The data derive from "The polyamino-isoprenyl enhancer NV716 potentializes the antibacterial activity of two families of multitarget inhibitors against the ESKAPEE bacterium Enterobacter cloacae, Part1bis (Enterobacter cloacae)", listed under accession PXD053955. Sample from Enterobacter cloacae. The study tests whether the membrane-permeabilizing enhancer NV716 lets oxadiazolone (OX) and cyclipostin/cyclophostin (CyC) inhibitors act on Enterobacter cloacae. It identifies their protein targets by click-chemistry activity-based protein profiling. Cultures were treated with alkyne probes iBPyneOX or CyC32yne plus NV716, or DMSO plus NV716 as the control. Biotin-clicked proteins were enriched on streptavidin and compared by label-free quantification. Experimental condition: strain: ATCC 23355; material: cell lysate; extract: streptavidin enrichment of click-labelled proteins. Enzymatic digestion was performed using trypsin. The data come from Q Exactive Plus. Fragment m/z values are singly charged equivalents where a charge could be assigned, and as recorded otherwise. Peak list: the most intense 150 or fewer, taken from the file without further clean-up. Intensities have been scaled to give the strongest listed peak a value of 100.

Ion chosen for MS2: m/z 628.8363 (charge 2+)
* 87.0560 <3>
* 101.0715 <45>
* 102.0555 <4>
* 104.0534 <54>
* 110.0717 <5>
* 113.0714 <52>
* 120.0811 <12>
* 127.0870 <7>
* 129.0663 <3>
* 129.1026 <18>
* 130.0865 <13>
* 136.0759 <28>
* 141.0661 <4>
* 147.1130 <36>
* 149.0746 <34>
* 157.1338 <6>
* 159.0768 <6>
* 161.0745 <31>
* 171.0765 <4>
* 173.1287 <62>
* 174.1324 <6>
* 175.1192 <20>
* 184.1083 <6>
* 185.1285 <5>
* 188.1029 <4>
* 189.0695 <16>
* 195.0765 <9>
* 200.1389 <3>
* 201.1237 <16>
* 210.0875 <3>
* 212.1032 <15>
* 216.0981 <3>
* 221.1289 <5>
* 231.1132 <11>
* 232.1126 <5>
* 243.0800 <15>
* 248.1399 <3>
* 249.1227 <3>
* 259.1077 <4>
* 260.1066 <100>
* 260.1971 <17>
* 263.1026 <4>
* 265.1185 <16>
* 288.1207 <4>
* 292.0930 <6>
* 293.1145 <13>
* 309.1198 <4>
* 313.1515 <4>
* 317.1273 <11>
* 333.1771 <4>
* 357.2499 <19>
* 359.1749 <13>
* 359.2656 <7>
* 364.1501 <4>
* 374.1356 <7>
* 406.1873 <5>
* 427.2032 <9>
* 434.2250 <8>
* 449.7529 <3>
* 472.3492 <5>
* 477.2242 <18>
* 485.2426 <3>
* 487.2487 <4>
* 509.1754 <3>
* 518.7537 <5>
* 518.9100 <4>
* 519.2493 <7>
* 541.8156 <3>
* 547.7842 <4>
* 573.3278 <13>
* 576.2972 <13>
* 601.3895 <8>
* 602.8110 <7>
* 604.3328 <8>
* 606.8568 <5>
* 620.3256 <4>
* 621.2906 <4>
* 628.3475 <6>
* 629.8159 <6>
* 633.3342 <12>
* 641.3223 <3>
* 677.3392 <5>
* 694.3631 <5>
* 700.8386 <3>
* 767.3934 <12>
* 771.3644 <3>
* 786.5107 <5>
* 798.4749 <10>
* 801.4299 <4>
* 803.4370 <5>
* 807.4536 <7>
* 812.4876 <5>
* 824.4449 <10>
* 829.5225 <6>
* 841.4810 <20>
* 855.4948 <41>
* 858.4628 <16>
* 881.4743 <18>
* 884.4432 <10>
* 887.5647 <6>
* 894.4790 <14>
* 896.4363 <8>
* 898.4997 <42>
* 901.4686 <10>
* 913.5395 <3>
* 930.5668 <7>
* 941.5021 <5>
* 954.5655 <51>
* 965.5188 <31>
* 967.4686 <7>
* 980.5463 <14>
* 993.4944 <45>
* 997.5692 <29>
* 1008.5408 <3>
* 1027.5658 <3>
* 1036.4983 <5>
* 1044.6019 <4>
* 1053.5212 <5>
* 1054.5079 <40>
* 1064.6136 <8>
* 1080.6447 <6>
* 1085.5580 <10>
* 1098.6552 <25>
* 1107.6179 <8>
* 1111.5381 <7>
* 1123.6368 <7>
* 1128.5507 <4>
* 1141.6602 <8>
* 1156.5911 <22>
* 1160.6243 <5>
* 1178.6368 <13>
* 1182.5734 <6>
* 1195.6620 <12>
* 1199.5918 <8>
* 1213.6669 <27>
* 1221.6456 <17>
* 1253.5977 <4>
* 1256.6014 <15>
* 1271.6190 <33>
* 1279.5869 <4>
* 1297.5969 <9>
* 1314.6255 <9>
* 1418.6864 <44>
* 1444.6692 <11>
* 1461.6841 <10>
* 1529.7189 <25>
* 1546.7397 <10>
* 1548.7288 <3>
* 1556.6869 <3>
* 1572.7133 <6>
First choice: MQVGPK[Carbamyl]SEPIK
ID confidence: fairly confident, 90%
Chemical formula: C54H93N15O17S | Calculated monoisotopic mass: 1255.6595 Da | Precursor error: -1.1 ppm | Precursor neutral mass: 1255.658 Da
Peak assignments:
mz,ion
101.0715,imm Q
102.0555,imm E
104.0534,imm M
129.1026,y1-H2O
130.0865,y1-NH3
147.1130,y1
232.1126,a2
243.0800,b2-NH3
260.1066,b2
260.1971,y2
357.2499,y3
359.1749,b3
449.7529,y8^2
573.3278,y5
620.3256,precursor-NH3^2
824.4449,y7-NH3
841.4810,y7
881.4743,y8-NH3
898.4997,y8
980.5463,y9-NH3
997.5692,y9
1107.6179,y10-H2O